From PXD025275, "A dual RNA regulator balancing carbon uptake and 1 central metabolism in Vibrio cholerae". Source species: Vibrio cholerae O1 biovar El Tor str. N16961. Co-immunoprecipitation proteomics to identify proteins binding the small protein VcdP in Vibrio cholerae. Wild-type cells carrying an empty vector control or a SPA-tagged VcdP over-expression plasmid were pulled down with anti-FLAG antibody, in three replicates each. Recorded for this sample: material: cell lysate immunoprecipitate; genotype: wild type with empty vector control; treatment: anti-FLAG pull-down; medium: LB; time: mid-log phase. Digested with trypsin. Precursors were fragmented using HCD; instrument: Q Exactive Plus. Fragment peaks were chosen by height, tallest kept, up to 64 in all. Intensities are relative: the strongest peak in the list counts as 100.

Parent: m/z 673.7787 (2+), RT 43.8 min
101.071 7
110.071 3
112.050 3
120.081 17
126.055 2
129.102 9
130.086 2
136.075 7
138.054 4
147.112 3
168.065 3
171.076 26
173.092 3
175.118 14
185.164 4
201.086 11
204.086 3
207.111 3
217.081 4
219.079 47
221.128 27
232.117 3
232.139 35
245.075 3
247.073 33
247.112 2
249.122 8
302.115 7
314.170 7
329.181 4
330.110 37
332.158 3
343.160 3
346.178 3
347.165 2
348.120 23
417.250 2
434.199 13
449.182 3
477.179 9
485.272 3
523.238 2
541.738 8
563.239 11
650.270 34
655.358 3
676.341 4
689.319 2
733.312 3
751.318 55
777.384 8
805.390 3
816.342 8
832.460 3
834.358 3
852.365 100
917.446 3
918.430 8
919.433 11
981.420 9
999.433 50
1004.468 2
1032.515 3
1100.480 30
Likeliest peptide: DMTFTTSESDGR, 0.99
PTMs: none
Monoisotopic mass: 1345.5456 Da
Error: -2.1 ppm
Share of listed intensity explained: 75%
Bonds covered: 10 of 11
Organism: Vibrio cholerae
Stretches of unproven order: D1-M2
Peak labels:
120.081  immonium F
175.118  y1
217.081  internal SE
219.079  a2
221.128  internal TF-CO
232.139  y2
247.073  b2
249.122  internal TF
330.110  b3-H2O
347.165  y3
348.120  b3
434.199  y4
477.179  b4-H2O
541.738  y10-H2O++
563.239  y5
650.270  y6
733.312  y7-H2O
751.318  y7
834.358  y8-H2O
852.365  y8
981.420  y9-H2O
999.433  y9
1100.480  y10